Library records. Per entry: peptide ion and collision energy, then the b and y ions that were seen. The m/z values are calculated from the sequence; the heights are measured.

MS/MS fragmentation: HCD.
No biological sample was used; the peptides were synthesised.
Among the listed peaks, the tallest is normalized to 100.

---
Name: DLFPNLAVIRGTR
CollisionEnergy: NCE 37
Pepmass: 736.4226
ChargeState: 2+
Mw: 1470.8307
MZ: [175.119, 229.118, 276.167, 333.188, 376.187, 386.743, 443.285, 489.289, 500.307, 548.833, 602.373, 622.367, 678.909, 700.366, 701.442, 772.479, 885.563, 983.556, 999.606, 1096.659, 1243.727]
intensity: [24, 44, 1, 12, 4, 2, 5, 2, 4, 100, 2, 29, 42, 1, 4, 9, 3, 5, 5, 24, 1]
label: ["y1", "b2", "y2", "y3", "b3", "y7^2+", "y8^2+", "y4", "y9^2+", "y10^2+", "y5", "y11^2+", "y12^2+", "b6", "y6", "y7", "y8", "b9", "y9", "y10", "y11"]

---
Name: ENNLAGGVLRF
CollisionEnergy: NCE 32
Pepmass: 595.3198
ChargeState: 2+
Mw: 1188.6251
MZ: [166.086, 244.093, 322.187, 358.136, 435.271, 471.220, 591.361, 648.383, 719.420, 832.504, 946.547]
intensity: [53, 16, 6, 19, 11, 8, 10, 74, 100, 16, 14]
label: ["y1", "b2", "y2", "b3", "y3", "b4", "y5", "y6", "y7", "y8", "y9"]

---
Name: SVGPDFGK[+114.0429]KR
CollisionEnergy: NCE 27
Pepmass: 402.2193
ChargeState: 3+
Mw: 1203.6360
MZ: [175.119, 187.108, 303.214, 375.224, 432.738, 481.264, 509.775, 545.352, 559.309, 602.373, 749.442, 864.469]
intensity: [3, 11, 2, 14, 5, 16, 100, 1, 3, 7, 5, 4]
label: ["y1", "b2", "y2", "y5^2+", "y6^2+", "y7^2+", "y8^2+", "y3", "y9^2+", "y4", "y5", "y6"]

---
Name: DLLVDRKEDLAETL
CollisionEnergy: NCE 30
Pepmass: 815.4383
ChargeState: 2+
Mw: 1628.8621
MZ: [132.102, 229.118, 233.150, 342.202, 362.192, 433.229, 441.271, 485.272, 537.793, 542.785, 546.313, 556.298, 595.307, 599.327, 634.846, 644.841, 699.367, 701.383, 712.399, 749.891, 757.925, 840.494, 969.536, 1074.579, 1084.563, 1189.606, 1197.647, 1268.684, 1288.674, 1397.727, 1401.758]
intensity: [18, 100, 59, 68, 8, 4, 12, 9, 3, 21, 3, 4, 2, 14, 17, 5, 56, 11, 10, 42, 14, 11, 21, 9, 35, 12, 20, 28, 11, 26, 4]
label: ["y1", "b2", "y2", "b3", "y3", "y4", "b4", "b8^2+", "y9^2+", "b9^2+", "y5", "b5", "y10^2+", "b10^2+", "b11^2+", "y11^2+", "b12^2+", "y12^2+", "b6", "b13^2+", "y13^2+", "b7", "b8", "y9", "b9", "y10", "b10", "b11", "y11", "b12", "y12"]

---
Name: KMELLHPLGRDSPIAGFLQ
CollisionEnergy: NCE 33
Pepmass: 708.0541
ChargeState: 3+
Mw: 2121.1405
MZ: [147.076, 260.160, 376.710, 389.185, 407.229, 502.269, 615.353, 645.853, 689.369, 737.895, 745.424, 752.412, 754.404, 794.437, 829.956, 849.465, 858.467, 932.010, 988.543]
intensity: [100, 39, 2, 2, 1, 4, 8, 2, 6, 5, 1, 19, 1, 11, 9, 3, 50, 36, 9]
label: ["y1", "y2", "b6^2+", "b3", "y3", "b4", "b5", "b11^2+", "b12^2+", "b13^2+", "y7", "b6", "y14^2+", "b14^2+", "b15^2+", "b7", "b16^2+", "y17^2+", "b18^2+"]

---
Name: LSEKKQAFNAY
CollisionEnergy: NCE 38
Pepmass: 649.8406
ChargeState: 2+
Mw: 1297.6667
MZ: [182.081, 201.123, 253.118, 330.166, 357.711, 367.161, 393.229, 458.261, 466.764, 485.261, 514.230, 523.785, 559.304, 586.356, 593.299, 714.414, 785.452, 841.420, 932.520, 969.515, 1046.563, 1098.558, 1185.590]
intensity: [100, 37, 47, 4, 2, 5, 4, 14, 14, 4, 3, 10, 5, 13, 5, 15, 15, 8, 14, 8, 3, 2, 2]
label: ["y1", "b2", "y2", "b3", "b6^2+", "y3", "b7^2+", "b4", "b8^2+", "y8^2+", "y4", "b9^2+", "b10^2+", "b5", "y10^2+", "b6", "b7", "y7", "b8", "y8", "b9", "y9", "y10"]

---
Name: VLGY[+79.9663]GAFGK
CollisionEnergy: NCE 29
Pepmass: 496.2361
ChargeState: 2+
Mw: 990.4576
MZ: [147.113, 204.134, 213.160, 270.181, 351.203, 390.160, 422.240, 446.702, 479.261, 722.291, 779.312, 892.396]
intensity: [1, 4, 13, 2, 7, 3, 1, 22, 6, 5, 100, 24]
label: ["y1", "y2", "b2", "b3", "y3", "y7^2+", "y4", "y8^2+", "y5", "y6", "y7", "y8"]

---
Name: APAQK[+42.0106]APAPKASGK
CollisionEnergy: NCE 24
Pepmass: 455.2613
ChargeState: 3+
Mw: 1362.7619
MZ: [169.097, 240.134, 269.653, 294.179, 305.171, 353.698, 362.203, 368.193, 378.224, 413.743, 498.795, 538.298, 562.825, 580.825, 587.351, 598.343, 609.336, 646.870, 658.388, 755.441, 777.425, 826.478, 996.584]
intensity: [32, 6, 10, 16, 6, 13, 3, 6, 16, 10, 29, 19, 26, 6, 39, 100, 32, 26, 3, 35, 6, 6, 3]
label: ["b2", "b3", "b5^2+", "y6^2+", "b6^2+", "b7^2+", "y4", "b4", "y8^2+", "y9^2+", "y10^2+", "b5", "y11^2+", "b12^2+", "y6", "y12^2+", "b6", "y13^2+", "y7", "y8", "b8", "y9", "y10"]

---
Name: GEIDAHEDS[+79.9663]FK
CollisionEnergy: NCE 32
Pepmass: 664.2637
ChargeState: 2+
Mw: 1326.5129
MZ: [147.113, 187.071, 294.181, 300.155, 415.182, 571.232, 576.207, 623.278, 752.321, 842.308, 867.348, 913.345, 1028.372]
intensity: [56, 100, 30, 18, 13, 14, 11, 23, 19, 21, 11, 18, 24]
label: ["y1", "b2", "y2", "b3", "b4", "y9^2+", "y4", "b6", "b7", "y6", "b8", "y7", "y8"]

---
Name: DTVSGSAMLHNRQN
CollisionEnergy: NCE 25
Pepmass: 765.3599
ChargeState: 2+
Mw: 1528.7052
MZ: [531.263, 607.788, 657.323, 668.322, 699.333, 707.846, 781.406, 912.447, 1214.569]
intensity: [67, 100, 67, 100, 100, 67, 67, 33, 33]
label: ["y4", "y11^2+", "y12^2+", "y5", "b13^2+", "y13^2+", "y6", "y7", "y11"]

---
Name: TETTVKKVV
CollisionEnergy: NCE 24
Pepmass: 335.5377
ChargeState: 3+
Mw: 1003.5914
MZ: [118.086, 217.155, 231.098, 286.710, 332.145, 337.234, 345.250, 387.758, 444.263, 452.279, 473.345, 572.413, 673.461]
intensity: [20, 6, 26, 4, 4, 20, 10, 100, 25, 97, 19, 16, 14]
label: ["y1", "y2", "b2", "y5^2+", "b3", "y6^2+", "y3", "y7^2+", "b8^2+", "y8^2+", "y4", "y5", "y6"]

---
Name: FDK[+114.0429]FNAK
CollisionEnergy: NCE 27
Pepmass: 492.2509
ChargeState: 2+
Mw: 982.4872
MZ: [147.113, 218.150, 263.103, 332.193, 361.203, 418.717, 479.261, 505.241, 652.309, 721.399, 766.352, 836.426, 837.389]
intensity: [74, 18, 30, 31, 18, 33, 56, 33, 21, 92, 15, 100, 82]
label: ["y1", "y2", "b2", "y3", "y5^2+", "y6^2+", "y4", "b3", "b4", "y5", "b5", "y6", "b6"]